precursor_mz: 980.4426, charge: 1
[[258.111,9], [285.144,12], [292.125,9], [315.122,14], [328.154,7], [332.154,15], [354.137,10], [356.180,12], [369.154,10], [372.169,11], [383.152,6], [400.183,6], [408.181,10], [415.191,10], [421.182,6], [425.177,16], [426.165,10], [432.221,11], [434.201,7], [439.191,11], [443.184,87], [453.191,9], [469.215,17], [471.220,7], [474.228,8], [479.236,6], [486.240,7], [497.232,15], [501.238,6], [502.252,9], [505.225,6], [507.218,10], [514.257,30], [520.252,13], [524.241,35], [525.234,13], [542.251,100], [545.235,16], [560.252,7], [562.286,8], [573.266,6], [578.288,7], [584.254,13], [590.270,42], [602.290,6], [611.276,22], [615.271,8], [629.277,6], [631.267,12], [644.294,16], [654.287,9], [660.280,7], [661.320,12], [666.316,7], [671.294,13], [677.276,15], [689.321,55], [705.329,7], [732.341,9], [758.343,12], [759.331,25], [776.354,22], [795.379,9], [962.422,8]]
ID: DAAGQVFSW
Assignment confidence: near certain, 99%
Mods: none | Precursor error: -4.7 ppm | Matched intensity: 56% | Cleavages seen: 6 of 8 | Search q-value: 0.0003 | Species: Homo sapiens | Order not fixed by the main ion series: D1-A3
Marked peaks: 258.111 [b3], 292.125 [y2], 315.122 [b4], 328.154 [AAGQ internal], 415.191 [a5], 421.182 [y3-18], 425.177 [b5-18], 426.165 [b5-17], 432.221 [GQVF internal], 439.191 [y3], 443.184 [b5], 514.257 [a6], 520.252 [y4-18], 524.241 [b6-18], 525.234 [b6-17], 542.251 [b6], 661.320 [a7], 666.316 [y5], 671.294 [b7-18], 689.321 [b7], 705.329 [y6-18], 758.343 [b8-18], 759.331 [b8-17], 776.354 [b8], 962.422 [precursor-18]

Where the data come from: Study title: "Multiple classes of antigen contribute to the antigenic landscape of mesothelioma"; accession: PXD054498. The sample was prepared from Homo sapiens. Experimental condition: material: pleural effusion cells; clinical group: epithelioid malignant pleural mesothelioma; extract: HLA class I peptides (W6/32 immunoprecipitation). These are peptides measured without any protease digest. Instrument = Bruker Daltonics timsTOF series.